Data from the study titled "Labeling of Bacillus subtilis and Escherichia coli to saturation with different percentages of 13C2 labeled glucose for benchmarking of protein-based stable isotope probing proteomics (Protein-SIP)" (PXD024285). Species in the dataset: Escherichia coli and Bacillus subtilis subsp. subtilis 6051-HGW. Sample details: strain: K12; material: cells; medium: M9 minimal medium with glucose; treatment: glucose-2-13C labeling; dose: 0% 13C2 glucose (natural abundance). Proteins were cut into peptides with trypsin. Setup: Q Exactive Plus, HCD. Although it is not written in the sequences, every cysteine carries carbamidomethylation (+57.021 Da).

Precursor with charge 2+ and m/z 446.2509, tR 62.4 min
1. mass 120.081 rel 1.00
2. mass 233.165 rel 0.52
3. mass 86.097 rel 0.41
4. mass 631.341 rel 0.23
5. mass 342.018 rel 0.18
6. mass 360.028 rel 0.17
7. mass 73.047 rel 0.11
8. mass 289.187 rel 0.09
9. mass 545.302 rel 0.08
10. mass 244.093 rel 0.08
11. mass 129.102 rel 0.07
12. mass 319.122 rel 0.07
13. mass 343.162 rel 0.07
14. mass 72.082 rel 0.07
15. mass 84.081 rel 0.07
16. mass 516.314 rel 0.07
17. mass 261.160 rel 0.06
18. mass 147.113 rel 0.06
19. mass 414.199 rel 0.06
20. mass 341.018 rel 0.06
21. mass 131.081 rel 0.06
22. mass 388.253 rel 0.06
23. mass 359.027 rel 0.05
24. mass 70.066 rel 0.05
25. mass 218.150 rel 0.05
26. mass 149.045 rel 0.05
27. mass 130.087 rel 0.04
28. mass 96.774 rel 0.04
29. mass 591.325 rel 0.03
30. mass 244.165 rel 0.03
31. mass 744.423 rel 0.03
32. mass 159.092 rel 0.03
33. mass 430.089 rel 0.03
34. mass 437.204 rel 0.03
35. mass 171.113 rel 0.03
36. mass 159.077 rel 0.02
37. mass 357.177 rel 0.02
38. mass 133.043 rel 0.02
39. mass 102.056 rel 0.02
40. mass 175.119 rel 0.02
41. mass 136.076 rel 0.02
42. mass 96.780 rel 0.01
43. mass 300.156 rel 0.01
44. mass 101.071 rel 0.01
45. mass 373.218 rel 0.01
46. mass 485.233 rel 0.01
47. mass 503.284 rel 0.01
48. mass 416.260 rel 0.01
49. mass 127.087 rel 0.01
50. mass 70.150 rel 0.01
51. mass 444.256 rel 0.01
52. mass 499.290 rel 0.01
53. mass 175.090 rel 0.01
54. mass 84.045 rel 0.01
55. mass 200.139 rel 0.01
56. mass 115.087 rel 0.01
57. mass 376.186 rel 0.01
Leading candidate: FLDQVAAK
ID confidence: 99%
Elemental formula: C41H66N10O12 | Monoisotopic mass: 890.4862 Da | Error: +1.2 ppm | Share of listed intensity explained: 71% | Bond coverage: 7 of 7 | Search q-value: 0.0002 | Protein: Lysine--tRNA ligase (lysS, Q8XD57) | Neutral mass: 890.487 Da | Order not fixed by the main ion series: none
Fragment matches:
ion	m/z
imm V	72.082
imm Q-NH3	84.045
imm K-NH3	84.081
imm L/I	86.097
imm Q	101.071
imm F	120.081
y1-H2O	129.102
y1-NH3	130.087
y1	147.113
int VA	171.113
y2-H2O	200.139
y2	218.150
a2	233.165
int DQ	244.093
b2	261.160
y3	289.187
int DQV	343.162
int LDQ	357.177
b3	376.186
y4	388.253
int DQVA	414.199
y5-NH3	499.290
y5	516.314
y6	631.341
y7	744.423